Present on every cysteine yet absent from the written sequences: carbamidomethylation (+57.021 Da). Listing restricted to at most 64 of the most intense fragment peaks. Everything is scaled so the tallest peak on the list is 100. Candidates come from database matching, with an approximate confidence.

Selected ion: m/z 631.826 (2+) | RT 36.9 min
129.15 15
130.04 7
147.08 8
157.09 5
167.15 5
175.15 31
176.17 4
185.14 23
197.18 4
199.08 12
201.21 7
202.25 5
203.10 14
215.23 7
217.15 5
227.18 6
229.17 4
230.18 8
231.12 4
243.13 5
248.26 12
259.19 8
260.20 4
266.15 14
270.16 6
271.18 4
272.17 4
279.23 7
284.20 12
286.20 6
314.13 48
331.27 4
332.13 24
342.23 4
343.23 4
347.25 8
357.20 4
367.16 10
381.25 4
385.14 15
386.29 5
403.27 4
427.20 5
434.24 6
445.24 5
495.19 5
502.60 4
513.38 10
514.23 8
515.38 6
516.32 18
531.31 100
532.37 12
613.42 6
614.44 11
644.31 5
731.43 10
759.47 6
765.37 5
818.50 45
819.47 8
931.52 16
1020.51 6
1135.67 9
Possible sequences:
1. DSELSTVPSVTK - 99%
Modifications: none
Matched intensity: 57%
Protein match: 28S rRNA (cytosine(4447)-C(5))-methyltransferase (NOP2, P46087)
Residues: 658-669
Neutral mass: 1261.637 Da
Peptide ends: one end was not made by the enzyme
Residues the ladder does not order: D1-S2, T6-V7
Assignments:
y1-H2O 129.15
y1 147.08
a2 175.15
b2-H2O 185.14
b2 203.10
y2-H2O 230.18
y2 248.26
b3-H2O 314.13
b3 332.13
y3 347.25
b4-H2O 427.20
y4 434.24
b4 445.24
y5-H2O 513.38
y5 531.31
y6-NH3 613.42
y7 731.43
y8 818.50
y8 M+1 819.47
y9 931.52

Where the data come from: The sample was obtained from Homo sapiens. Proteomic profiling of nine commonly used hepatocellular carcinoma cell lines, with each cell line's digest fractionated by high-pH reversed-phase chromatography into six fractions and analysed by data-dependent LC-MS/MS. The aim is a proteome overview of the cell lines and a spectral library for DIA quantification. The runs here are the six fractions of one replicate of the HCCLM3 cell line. Experimental condition: run type: fraction series; strain: HCCLM3; material: cultured cells; health: hepatocellular carcinoma; medium: DMEM with 10% fetal bovine serum; extract: whole-cell lysate tryptic peptides, high-pH reversed-phase fractionated; fraction: 2. The proteins were cleaved with trypsin. The instrument in this experiment was Q Exactive HF; ions were fragmented by HCD. Expect fragment mass errors of up to 0.5 m/z.